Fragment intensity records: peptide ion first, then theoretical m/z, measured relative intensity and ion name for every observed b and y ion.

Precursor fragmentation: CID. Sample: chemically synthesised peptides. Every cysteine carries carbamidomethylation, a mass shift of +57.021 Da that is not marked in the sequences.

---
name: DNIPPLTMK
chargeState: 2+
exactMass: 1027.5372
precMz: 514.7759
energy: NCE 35
masses: [147.113, 230.077, 278.153, 295.173, 343.161, 379.201, 400.241, 440.214, 457.262, 492.285, 537.267, 589.338, 650.351, 686.391, 751.398, 799.475, 882.439]
heights: [0.4, 31.0, 1.4, 0.2, 40.8, 4.4, 3.5, 1.2, 1.6, 4.0, 0.5, 1.6, 3.0, 100.0, 2.7, 8.4, 1.8]
assignment: ["y1", "b2", "y2", "y5^2", "b3", "y3", "y7^2", "b4", "y8^2", "y4", "b5", "y5", "b6", "y6", "b7", "y7", "b8"]

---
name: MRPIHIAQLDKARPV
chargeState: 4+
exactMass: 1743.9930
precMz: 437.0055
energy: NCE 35
masses: [186.124, 190.796, 193.104, 212.453, 215.139, 229.138, 250.148, 266.833, 273.827, 285.690, 288.149, 309.519, 316.513, 318.176, 343.203, 354.208, 371.240, 374.718, 385.202, 392.550, 399.745, 410.237, 416.579, 442.277, 454.273, 458.927, 463.775, 474.266, 486.624, 498.286, 499.293, 530.808, 538.658, 543.312, 555.835, 570.372, 588.321, 624.365, 635.345, 680.907, 685.399, 729.433, 748.429, 798.483, 819.466, 926.542, 997.579, 1175.635]
heights: [1.4, 0.5, 0.2, 1.0, 7.5, 2.0, 0.4, 3.6, 0.9, 18.8, 5.7, 7.7, 1.9, 78.4, 6.6, 1.3, 11.9, 19.5, 4.3, 6.2, 9.0, 18.4, 42.7, 16.8, 0.2, 1.8, 7.9, 37.4, 7.6, 24.8, 86.5, 12.9, 6.6, 4.7, 100.0, 17.7, 46.5, 9.3, 18.2, 1.0, 7.8, 0.9, 3.2, 5.2, 2.0, 0.6, 0.4, 0.1]
assignment: ["y3^2", "y5^3", "b3^2", "b5^3", "y2", "y6^3", "b6^3", "y7^3", "b7^3", "y5^2", "b2", "y8^3", "b8^3", "b5^2", "y6^2", "b9^3", "y3", "b6^2", "b3", "b10^3", "y7^2", "b7^2", "y11^3", "y4", "y12^3", "b12^3", "y8^2", "b8^2", "y13^3", "b4", "y9^2", "b9^2", "y14^3", "b14^3", "y10^2", "y5", "b10^2", "y11^2", "b5", "y12^2", "y6", "y13^2", "b6", "y7", "b7", "y8", "y9", "b10"]

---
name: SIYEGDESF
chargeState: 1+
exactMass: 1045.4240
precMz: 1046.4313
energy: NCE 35
masses: [364.187, 382.161, 493.229, 497.188, 550.251, 554.209, 665.278, 683.252, 794.320, 846.315, 881.352, 959.399]
heights: [2.6, 0.7, 5.2, 1.7, 2.8, 9.5, 22.6, 33.7, 38.1, 100.0, 81.1, 0.2]
assignment: ["b3", "y3", "b4", "y4", "b5", "y5", "b6", "y6", "b7", "y7", "b8", "y8"]

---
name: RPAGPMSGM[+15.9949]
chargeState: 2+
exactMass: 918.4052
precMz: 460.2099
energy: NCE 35
masses: [166.053, 223.075, 240.140, 254.161, 305.660, 310.107, 325.198, 349.176, 377.687, 382.220, 441.147, 479.272, 538.200, 595.221, 610.313, 666.259, 697.345, 754.366, 763.311]
heights: [40.0, 33.9, 1.6, 37.1, 1.2, 55.3, 21.1, 1.6, 12.1, 17.5, 3.1, 2.8, 16.0, 20.7, 100.0, 22.5, 59.8, 62.8, 0.9]
assignment: ["y1", "y2", "b5^2", "b2", "b6^2", "y3", "b3", "b7^2", "b8^2", "b4", "y4", "b5", "y5", "y6", "b6", "y7", "b7", "b8", "y8"]

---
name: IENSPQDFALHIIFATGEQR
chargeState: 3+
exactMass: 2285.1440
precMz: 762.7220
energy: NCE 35
masses: [216.614, 243.134, 245.124, 303.178, 331.167, 357.177, 404.701, 432.220, 444.209, 461.243, 489.242, 541.262, 586.315, 590.289, 626.801, 642.857, 661.326, 669.320, 678.375, 683.344, 739.886, 751.909, 784.347, 808.395, 809.423, 813.420, 848.938, 873.452, 899.462, 921.979, 927.973, 931.416, 965.495, 992.494, 1002.453, 1022.516, 1034.563, 1056.523, 1087.037, 1115.537, 1171.622, 1252.596, 1284.706, 1355.743, 1365.680, 1478.764, 1502.811, 1617.838]
heights: [0.1, 6.3, 0.2, 2.5, 0.2, 2.5, 0.4, 2.1, 6.8, 0.5, 11.6, 0.5, 6.2, 11.7, 6.8, 4.2, 12.6, 9.3, 9.2, 17.0, 25.6, 11.6, 3.3, 39.2, 18.7, 7.2, 8.2, 2.8, 8.5, 49.2, 2.2, 1.3, 27.5, 2.8, 1.0, 100.0, 2.3, 1.5, 10.2, 1.5, 1.0, 0.3, 0.3, 0.1, 0.4, 0.8, 0.4, 0.1]
assignment: ["y3^2", "b2", "y4^2", "y2", "y6^2", "b3", "y7^2", "y3", "b4", "y8^2", "y4", "b5", "y10^2", "y5", "b11^2", "y11^2", "y6", "b6", "y12^2", "b12^2", "b13^2", "y13^2", "b7", "y7", "y14^2", "b14^2", "b15^2", "y15^2", "b16^2", "y16^2", "b17^2", "b8", "y17^2", "b18^2", "b9", "y18^2", "y9", "b19^2", "y19^2", "b10", "y10", "b11", "y11", "y12", "b12", "b13", "y13", "y14"]

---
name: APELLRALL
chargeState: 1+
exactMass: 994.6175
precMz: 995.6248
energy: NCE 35
masses: [298.140, 316.223, 411.224, 472.324, 524.308, 585.408, 680.409, 698.492, 751.446, 827.535, 864.530, 924.588]
heights: [3.3, 0.1, 9.8, 6.0, 11.0, 11.7, 59.7, 100.0, 23.7, 29.0, 49.5, 5.9]
assignment: ["b3", "y3", "b4", "y4", "b5", "y5", "b6", "y6", "b7", "y7", "b8", "y8"]

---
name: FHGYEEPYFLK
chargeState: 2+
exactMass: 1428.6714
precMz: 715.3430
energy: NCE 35
masses: [260.197, 285.135, 334.194, 342.156, 407.265, 430.682, 463.237, 505.219, 512.214, 570.329, 585.748, 634.262, 641.809, 642.290, 667.381, 763.305, 796.424, 860.357, 925.467, 1023.421, 1088.530, 1145.551, 1170.489, 1283.573]
heights: [1.6, 31.3, 0.1, 6.3, 2.2, 0.3, 0.1, 3.5, 0.6, 0.6, 2.4, 5.7, 27.5, 10.7, 15.4, 10.0, 8.2, 0.5, 11.7, 4.0, 10.4, 100.0, 5.9, 6.0]
assignment: ["y2", "b2", "y5^2", "b3", "y3", "b7^2", "y7^2", "b4", "b8^2", "y4", "b9^2", "b5", "y10^2", "b10^2", "y5", "b6", "y6", "b7", "y7", "b8", "y8", "y9", "b9", "b10"]

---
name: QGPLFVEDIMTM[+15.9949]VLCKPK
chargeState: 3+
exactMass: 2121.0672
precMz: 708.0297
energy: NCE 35
masses: [244.166, 283.140, 323.191, 372.261, 396.224, 446.243, 496.767, 532.291, 543.293, 562.287, 642.361, 645.375, 676.343, 740.864, 744.444, 790.398, 863.932, 886.430, 891.479, 920.474, 939.962, 969.001, 988.488, 992.527, 997.512, 999.515, 1123.567, 1130.555, 1231.603, 1351.678, 1477.707]
heights: [1.4, 0.7, 1.4, 1.0, 0.8, 3.0, 2.7, 1.9, 3.9, 3.9, 3.4, 5.3, 8.5, 19.4, 2.4, 100.0, 58.0, 1.4, 3.0, 3.4, 30.7, 37.3, 2.7, 0.8, 4.8, 0.7, 1.0, 0.4, 0.8, 0.1, 0.1]
assignment: ["y2", "b3", "y5^2", "y3", "b4", "y7^2", "y8^2", "y4", "b5", "y9^2", "b6", "y5", "y11^2", "y12^2", "y6", "y13^2", "y14^2", "b8", "y7", "y15^2", "b16^2", "y16^2", "b17^2", "y8", "y17^2", "b9", "y9", "b10", "b11", "y11", "b13"]

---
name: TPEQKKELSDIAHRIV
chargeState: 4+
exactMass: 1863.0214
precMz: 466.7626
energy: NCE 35
masses: [175.448, 194.139, 199.108, 199.127, 231.170, 236.822, 238.138, 262.669, 275.164, 281.152, 298.187, 304.175, 318.847, 328.150, 341.870, 347.857, 354.729, 356.703, 384.884, 386.200, 387.271, 412.243, 421.224, 423.894, 427.582, 455.759, 456.209, 470.281, 477.766, 493.260, 512.301, 512.967, 521.282, 524.330, 545.293, 555.981, 576.822, 578.796, 582.988, 584.304, 588.332, 595.367, 635.338, 640.870, 670.856, 708.452, 712.399, 739.386, 768.946, 817.436, 823.478, 833.468, 841.441, 910.510, 954.525, 1023.595, 1041.557, 1152.637]
heights: [0.1, 0.3, 5.1, 5.1, 1.9, 0.4, 0.2, 22.8, 0.3, 0.7, 11.8, 0.8, 0.3, 3.0, 0.9, 4.5, 44.2, 5.3, 0.8, 4.2, 11.5, 7.7, 3.8, 2.6, 14.7, 91.5, 91.5, 0.1, 2.5, 1.6, 10.1, 14.5, 1.1, 29.8, 5.6, 26.0, 11.5, 48.1, 12.2, 10.1, 100.0, 20.6, 18.1, 13.3, 10.2, 1.6, 0.9, 0.4, 1.6, 0.4, 0.9, 1.2, 0.5, 0.6, 0.1, 0.2, 0.1, 0.1]
assignment: ["y4^3", "y3^2", "b2", "y5^3", "y2", "y6^3", "b6^3", "y4^2", "y7^3", "b7^3", "y5^2", "y8^3", "b8^3", "b3", "y9^3", "b9^3", "y6^2", "b6^2", "y10^3", "b10^3", "y3", "y7^2", "b7^2", "b11^3", "y11^3", "y8^2", "b4", "y12^3", "b8^2", "b13^3", "y9^2", "y13^3", "b9^2", "y4", "b14^3", "y14^3", "y10^2", "b10^2", "b15^3", "b5", "y15^3", "y5", "b11^2", "y11^2", "b12^2", "y6", "b6", "b13^2", "y13^2", "b14^2", "y7", "y14^2", "b7", "y8", "b8", "y9", "b9", "y10"]